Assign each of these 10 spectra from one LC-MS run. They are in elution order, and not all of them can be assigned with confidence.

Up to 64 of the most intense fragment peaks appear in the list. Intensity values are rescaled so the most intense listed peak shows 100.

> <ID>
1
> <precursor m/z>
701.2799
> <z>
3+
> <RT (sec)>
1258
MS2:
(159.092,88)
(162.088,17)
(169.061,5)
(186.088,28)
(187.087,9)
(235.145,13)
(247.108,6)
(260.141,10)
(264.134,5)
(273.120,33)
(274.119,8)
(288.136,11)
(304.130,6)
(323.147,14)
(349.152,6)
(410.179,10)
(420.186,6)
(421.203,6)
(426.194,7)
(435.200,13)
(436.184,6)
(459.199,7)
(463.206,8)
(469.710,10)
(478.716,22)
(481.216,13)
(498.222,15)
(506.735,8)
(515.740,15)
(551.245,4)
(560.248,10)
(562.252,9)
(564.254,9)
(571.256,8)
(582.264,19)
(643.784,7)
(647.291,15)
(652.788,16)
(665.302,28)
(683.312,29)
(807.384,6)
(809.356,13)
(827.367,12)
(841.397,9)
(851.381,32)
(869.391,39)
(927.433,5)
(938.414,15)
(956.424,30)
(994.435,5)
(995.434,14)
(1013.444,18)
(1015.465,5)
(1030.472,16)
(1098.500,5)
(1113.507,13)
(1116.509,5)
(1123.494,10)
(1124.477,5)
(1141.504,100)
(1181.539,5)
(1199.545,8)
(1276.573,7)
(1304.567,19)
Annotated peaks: no ion series assigned
Top hit: unknown

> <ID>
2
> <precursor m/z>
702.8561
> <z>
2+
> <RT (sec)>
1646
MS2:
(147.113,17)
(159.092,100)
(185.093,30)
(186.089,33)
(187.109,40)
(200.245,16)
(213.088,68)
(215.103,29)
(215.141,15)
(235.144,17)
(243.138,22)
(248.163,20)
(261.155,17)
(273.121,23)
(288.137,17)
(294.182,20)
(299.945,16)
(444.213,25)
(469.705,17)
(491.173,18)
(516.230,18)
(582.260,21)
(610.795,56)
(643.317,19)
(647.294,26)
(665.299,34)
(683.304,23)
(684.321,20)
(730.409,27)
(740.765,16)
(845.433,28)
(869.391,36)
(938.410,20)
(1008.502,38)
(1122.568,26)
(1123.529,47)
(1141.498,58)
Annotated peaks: y(1) +K at 147.113 | y(2) +N at 261.155 | y(7) at 730.409 | y(8) +D at 845.433 | y(9) +Y at 1008.502 | y(10) +D at 1123.529 | y(11)++ +P at 610.795
Top hit: LAPDYDALDVANK
Confidence: 99%
Elemental formula: C62H97N15O22
Matched intensity: 21%
Bonds covered: 7 of 12

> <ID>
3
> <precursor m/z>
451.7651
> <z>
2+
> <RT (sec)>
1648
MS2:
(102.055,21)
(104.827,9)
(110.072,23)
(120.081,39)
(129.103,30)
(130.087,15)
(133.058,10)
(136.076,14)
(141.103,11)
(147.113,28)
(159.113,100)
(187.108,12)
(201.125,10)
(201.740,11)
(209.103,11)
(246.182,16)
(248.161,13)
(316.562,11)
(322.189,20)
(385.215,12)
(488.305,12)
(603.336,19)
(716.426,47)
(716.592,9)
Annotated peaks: y(1) +K at 147.113 | y(2) +V at 246.182 | y(4) +IE at 488.305 | y(5) +D at 603.336 | y(6) +I at 716.426 | b(2) +SV at 187.108 | y(1)-H2O at 129.103 | y(1)-NH3 at 130.087 | a(2) at 159.113 | imm(E) at 102.055
Top hit: SVIDIEVK
Confidence: 95%
Elemental formula: C40H71N9O14
Matched intensity: 60%
Bonds covered: 5 of 7

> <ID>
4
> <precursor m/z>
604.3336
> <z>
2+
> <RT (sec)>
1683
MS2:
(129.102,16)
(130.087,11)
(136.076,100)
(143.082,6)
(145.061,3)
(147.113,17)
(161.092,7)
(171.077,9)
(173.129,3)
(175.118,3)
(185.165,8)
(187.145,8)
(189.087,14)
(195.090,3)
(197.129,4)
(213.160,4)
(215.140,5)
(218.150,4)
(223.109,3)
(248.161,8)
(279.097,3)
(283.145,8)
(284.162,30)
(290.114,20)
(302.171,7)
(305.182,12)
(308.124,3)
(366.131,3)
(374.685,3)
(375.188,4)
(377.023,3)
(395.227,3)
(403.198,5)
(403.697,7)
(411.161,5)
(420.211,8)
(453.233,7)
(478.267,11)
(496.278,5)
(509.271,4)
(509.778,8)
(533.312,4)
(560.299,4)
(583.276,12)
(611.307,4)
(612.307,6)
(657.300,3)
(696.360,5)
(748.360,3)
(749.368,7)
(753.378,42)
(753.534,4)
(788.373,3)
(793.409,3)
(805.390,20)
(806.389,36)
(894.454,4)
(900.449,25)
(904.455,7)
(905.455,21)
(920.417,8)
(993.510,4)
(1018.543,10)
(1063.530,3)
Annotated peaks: y(1) +K at 147.113 | y(4) +PFS at 478.267 | y(7) +SEV at 793.409 | y(8) +T at 894.454 | y(9) +V at 993.510 | b(2) +IT at 215.140 | y(1)-H2O at 129.102 | y(1)-NH3 at 130.087 | y(5)-NH3 at 560.299 | b(2)-H2O at 197.129 | a(2) at 187.145
Top hit: ITVTSEVPFSK
Confidence: 80%
Next best: something unlisted (20%)

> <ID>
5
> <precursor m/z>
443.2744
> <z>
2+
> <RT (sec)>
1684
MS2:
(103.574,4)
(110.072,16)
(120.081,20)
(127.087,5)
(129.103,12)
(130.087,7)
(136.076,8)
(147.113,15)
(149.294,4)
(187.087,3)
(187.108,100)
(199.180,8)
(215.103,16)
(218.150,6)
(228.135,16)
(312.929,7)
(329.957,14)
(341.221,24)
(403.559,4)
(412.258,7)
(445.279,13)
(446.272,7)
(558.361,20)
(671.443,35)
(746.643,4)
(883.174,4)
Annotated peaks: y(1) +K at 147.113 | y(2) +A at 218.150 | y(4) +NI at 445.279 | y(5) +I at 558.361 | y(6) +I at 671.443 | b(2) +DV at 215.103 | y(1)-H2O at 129.103 | y(1)-NH3 at 130.087 | a(2) at 187.108 | internal IN at 228.135 | internal IIN at 341.221 | internal INIA at 412.258
Top hit: DVIINIAK
Confidence: 90%
Elemental formula: C40H72N10O12
Matched intensity: 71%
Bonds covered: 5 of 7

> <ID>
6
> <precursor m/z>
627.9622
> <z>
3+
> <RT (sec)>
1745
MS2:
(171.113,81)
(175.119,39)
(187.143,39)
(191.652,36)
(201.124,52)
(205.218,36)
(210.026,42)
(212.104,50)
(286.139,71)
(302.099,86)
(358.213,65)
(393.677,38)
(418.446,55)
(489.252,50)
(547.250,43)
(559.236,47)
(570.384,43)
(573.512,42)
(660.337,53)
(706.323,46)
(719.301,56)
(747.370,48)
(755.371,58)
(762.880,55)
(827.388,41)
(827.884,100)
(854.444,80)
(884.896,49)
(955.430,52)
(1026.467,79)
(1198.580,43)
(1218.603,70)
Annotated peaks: y(1) +R at 175.119 | y(4) +ENE at 547.250 | y(5) +L at 660.337 | y(10) at 1218.603 | y(12)++ +FQ at 747.370 | y(13)++ +C[Carbamidomethyl] at 827.388 | y(14)++ +D at 884.896 | a(2) at 201.124
Top hit: IDC[Carbamidomethyl]FQSDIDKLENER
Confidence: 98%
Elemental formula: C78H124N22O30S
Matched intensity: 23%
Bonds covered: 7 of 14

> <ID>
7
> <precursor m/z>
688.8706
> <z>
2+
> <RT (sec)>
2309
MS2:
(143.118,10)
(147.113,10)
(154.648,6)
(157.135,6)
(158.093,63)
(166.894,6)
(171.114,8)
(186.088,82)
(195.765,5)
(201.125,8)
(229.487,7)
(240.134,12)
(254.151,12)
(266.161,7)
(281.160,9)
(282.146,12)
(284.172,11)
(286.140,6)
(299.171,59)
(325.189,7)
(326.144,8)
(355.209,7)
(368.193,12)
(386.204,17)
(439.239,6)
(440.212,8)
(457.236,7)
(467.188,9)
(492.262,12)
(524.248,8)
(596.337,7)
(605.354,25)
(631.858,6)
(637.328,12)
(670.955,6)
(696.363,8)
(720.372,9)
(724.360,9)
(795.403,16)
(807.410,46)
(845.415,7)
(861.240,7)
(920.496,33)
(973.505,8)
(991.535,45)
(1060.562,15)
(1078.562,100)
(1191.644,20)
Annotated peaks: no ion series assigned
Top hit: no peptide assigned

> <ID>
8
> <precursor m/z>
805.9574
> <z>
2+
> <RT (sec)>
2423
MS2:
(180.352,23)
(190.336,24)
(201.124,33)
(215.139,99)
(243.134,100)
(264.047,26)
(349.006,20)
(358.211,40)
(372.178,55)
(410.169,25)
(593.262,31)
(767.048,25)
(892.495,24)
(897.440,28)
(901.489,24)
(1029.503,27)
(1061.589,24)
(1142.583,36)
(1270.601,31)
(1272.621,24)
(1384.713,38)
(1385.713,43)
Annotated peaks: y(3) +PNK at 358.211 | b(2) +IE at 243.134 | b(3) +E at 372.178 | a(2) at 215.139
Top hit: IEEIINSLLDIPNK
Confidence: 40%
Next best: something unlisted (60%)

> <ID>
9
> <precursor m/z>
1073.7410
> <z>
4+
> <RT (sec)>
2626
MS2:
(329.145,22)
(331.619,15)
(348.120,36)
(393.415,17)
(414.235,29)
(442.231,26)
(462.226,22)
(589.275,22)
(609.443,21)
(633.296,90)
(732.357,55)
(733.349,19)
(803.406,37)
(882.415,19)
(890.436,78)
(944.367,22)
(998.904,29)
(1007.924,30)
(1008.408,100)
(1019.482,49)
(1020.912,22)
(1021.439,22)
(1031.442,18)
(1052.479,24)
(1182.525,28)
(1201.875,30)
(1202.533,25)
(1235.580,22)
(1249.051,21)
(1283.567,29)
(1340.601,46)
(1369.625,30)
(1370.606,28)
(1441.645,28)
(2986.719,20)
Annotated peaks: no ion series assigned
Top hit: unassigned

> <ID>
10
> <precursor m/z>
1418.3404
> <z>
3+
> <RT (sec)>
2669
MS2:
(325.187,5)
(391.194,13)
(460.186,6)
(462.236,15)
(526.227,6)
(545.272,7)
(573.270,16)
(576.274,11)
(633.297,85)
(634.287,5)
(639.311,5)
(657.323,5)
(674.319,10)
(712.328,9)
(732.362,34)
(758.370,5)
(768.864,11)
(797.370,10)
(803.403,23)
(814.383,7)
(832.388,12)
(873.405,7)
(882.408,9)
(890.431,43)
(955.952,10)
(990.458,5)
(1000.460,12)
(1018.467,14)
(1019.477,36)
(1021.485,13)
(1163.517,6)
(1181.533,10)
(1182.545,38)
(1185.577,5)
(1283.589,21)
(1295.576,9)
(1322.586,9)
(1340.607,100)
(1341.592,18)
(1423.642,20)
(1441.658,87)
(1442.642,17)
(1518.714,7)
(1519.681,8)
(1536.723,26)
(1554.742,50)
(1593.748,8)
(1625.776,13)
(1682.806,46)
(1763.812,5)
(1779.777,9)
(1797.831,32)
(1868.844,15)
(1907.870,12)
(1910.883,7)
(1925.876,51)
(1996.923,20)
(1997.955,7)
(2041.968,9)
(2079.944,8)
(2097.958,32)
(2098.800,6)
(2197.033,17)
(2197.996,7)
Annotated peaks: no ion series assigned
Top hit: no confident match

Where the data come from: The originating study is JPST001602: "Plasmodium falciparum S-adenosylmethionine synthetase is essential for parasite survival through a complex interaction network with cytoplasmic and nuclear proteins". The study characterises S-adenosylmethionine synthetase (PfSAMS) of Plasmodium falciparum with a conditional knockdown and proximity-dependent biotin identification (BioID). Parasite lines expressing PfSAMS fused to GFP-BirA were biotin-labelled, and biotinylated proteins from schizonts or gametocytes were enriched on streptavidin and compared with controls to define the PfSAMS interaction network. Biotin labelling (50 µM); streptavidin bead enrichment; SP3 tryptic digestion; nanoLC on HSS-T3 C18 with a 40-min gradient; Orbitrap Exploris 480 positive-mode DDA Top10; label-free quantification in MaxQuant; three technical replicates. Conditions of this sample: organism: Plasmodium falciparum; strain: NF54; extract: streptavidin pull-down of biotinylated proteins; method: nanoLC-MS/MS Orbitrap Exploris 480 DDA positive mode. Protein digestion was performed with trypsin. Frag. method: HCD.